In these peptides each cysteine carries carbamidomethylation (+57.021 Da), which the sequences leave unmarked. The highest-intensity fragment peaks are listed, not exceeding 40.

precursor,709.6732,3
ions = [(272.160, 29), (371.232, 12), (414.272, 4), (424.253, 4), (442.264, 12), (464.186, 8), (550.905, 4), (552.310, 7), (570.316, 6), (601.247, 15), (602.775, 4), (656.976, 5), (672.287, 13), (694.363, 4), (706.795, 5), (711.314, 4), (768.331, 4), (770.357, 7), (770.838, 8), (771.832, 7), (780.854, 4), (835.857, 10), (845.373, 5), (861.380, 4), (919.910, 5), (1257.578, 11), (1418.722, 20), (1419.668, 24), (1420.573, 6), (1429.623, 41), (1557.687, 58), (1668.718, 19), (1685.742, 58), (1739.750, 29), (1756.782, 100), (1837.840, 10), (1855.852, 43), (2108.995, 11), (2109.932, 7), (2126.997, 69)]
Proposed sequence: TGLVAQQGDLNQMVAHCER (99%)
Elemental formula: C86H143N29O30S2; Theoretical neutral mass: 2125.9997 Da; Precursor error: -0.9 ppm; Explained intensity: 81%; Bonds covered: 9 of 18; Source protein: Glycosyl transferase group 1 (Amuc_0759, B2UQ60); Location: 359-377; Taxon: Akkermansia muciniphila; Neutral mass: 2125.998 Da
Fragment annotation:
272.160 → b3
371.232 → b4
414.272 → a5
424.253 → b5-H2O
442.264 → b5
464.186 → y3
552.310 → b6-H2O
570.316 → b6
601.247 → y4
672.287 → y5
770.838 → y13-NH3(2+)
919.910 → y16-NH3(2+)
1257.578 → y10
1429.623 → y12
1557.687 → y13
1668.718 → y14-NH3
1685.742 → y14
1739.750 → y15-NH3
1756.782 → y15
1837.840 → y16-H2O
1855.852 → y16
2126.997 → precursor

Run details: Sample origin: Akkermansia muciniphila ATCC BAA-835. Sample details: strain: ATCC BAA-835; treatment: monoculture; medium: BHI base medium; material: cell pellet; time: 24 h. The digesting enzyme was trypsin. MS/MS acquired on timsTOF Pro.